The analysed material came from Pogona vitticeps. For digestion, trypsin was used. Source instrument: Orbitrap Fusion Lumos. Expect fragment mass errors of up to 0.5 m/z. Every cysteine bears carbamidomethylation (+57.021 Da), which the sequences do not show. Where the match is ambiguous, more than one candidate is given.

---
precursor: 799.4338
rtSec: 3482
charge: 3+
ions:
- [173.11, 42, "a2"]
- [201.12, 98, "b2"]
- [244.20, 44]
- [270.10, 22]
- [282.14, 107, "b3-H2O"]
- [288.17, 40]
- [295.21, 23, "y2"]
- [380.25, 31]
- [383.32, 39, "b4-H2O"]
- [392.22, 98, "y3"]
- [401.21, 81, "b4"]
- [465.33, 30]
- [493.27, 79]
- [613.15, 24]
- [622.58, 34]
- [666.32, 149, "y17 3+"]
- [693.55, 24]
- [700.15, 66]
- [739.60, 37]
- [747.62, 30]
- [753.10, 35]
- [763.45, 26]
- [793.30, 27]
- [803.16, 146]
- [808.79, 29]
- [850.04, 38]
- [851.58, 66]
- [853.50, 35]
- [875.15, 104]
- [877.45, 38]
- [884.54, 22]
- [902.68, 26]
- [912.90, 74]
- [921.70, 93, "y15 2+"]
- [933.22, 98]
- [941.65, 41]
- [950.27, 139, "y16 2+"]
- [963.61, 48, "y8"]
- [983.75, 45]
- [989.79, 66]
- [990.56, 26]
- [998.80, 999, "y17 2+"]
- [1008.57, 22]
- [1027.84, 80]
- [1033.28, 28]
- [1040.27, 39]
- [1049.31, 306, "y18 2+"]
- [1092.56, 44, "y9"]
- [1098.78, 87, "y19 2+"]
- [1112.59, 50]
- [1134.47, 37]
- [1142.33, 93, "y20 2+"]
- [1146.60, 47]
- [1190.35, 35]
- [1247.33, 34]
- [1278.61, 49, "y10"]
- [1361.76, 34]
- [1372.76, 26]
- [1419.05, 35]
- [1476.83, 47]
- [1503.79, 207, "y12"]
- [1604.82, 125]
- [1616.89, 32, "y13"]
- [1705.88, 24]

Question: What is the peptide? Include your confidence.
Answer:
* LSVTPGPQLPKWELSKDQPYL (secure, 99%)

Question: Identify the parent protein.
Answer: NADH dehydrogenase [ubiquinone] 1 alpha subcomplex subunit 7 (NDUFA7, A0A6J0SJM1), residues 93 to 113.

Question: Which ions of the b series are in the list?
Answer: b2 and b4.

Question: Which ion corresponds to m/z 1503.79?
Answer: Ion: y12. m/z: 1503.79. Corresponds to the last 12 residues (PKWELSKDQPYL), charge 1+.